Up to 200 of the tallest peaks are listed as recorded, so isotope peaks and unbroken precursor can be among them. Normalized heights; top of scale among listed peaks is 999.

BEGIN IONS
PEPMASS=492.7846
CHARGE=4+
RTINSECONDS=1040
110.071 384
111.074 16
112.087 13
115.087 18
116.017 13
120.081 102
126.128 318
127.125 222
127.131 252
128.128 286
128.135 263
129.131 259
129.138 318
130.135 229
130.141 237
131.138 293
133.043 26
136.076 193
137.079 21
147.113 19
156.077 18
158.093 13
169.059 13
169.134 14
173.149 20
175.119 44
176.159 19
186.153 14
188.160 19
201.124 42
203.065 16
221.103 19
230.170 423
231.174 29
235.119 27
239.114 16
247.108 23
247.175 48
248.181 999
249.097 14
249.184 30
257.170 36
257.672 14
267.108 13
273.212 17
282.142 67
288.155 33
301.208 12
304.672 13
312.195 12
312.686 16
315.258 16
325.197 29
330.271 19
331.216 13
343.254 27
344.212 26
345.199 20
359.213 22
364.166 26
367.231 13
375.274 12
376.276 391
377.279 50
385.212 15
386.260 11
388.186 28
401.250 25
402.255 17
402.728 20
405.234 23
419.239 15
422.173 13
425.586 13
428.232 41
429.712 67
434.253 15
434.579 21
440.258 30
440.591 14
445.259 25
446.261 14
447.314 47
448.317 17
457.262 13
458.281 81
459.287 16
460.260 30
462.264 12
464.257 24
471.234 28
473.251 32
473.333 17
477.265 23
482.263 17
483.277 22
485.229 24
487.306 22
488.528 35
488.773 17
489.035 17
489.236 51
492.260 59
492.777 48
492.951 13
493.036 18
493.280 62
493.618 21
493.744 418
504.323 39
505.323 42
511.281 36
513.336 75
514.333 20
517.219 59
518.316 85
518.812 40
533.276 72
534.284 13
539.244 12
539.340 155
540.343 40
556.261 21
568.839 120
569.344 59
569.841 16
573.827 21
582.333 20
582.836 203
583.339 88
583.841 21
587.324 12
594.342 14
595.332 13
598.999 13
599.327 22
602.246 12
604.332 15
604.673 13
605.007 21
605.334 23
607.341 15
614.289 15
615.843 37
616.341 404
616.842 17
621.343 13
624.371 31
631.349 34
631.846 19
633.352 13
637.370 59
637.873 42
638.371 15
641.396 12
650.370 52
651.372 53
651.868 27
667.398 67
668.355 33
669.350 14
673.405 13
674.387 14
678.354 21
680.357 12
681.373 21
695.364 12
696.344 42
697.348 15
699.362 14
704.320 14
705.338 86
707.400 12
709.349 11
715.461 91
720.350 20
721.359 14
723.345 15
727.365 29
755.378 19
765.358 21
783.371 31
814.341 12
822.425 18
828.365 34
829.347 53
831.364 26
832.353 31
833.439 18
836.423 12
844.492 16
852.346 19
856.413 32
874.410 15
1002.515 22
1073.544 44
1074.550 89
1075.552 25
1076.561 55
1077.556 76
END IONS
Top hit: [TMT6plex]-LN[Deamidated]YGK[TMT6plex]EHQYK[TMT6plex] 0.99
Modified residues: a TMT 6/10/11-plex tag on the N-terminus, deamidation on N2, a TMT 6/10/11-plex tag on K5 and a TMT 6/10/11-plex tag on K10 | Chemical formula: C82[13C]12H145N18[15N]3O24 | Calculated monoisotopic mass: 1967.1085 Da | Mass error: +0.4 ppm | Intensity explained: 48% | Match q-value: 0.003 | Source protein: Calsyntenin-1 (CLSTN1, O94985) | Organism: Homo sapiens | Precursor neutral mass: 1967.109 Da | Order not fixed by the main ion series: G4-K5
Annotated peaks:
376.276 → y1
539.340 → y2
667.398 → y3
402.728 → y4++
674.387 → y7++
343.254 → b1
458.281 → b2
621.343 → b3
518.316 → b5++
582.836 → b6++
651.372 → b7++
434.579 → b7+++
477.265 → b8+++
650.370 → y3-NH3
637.370 → y6-NH3++
573.827 → b6-H2O++
315.258 → a1
488.528 → parent-NH3++++
624.371 → int(K[TMT6plex]EH)
110.071 → Imm-H
136.076 → Imm-Y
230.170 → cleaved tag
126.128 → tag reporter
127.125 → tag reporter
127.131 → tag reporter
128.128 → tag reporter
128.135 → tag reporter
129.131 → tag reporter
129.138 → tag reporter
130.135 → tag reporter
130.141 → tag reporter
131.138 → tag reporter
111.074 → Imm-H 13C
137.079 → Imm-Y 13C
231.174 → cleaved tag 13C
377.279 → y1 13C
459.287 → b2 13C
518.812 → b5++ 13C
540.343 → y2 13C
583.339 → b6++ 13C
583.841 → b6++ 13C2
637.873 → y6-NH3++ 13C
638.371 → y6-NH3++ 13C2
651.868 → b7++ 13C

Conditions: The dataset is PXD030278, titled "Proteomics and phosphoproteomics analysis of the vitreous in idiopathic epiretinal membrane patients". In terms of species, the sample is from Homo sapiens. Proteins were digested with trypsin. MS instrument: Orbitrap Exploris 480 | fragmentation: HCD.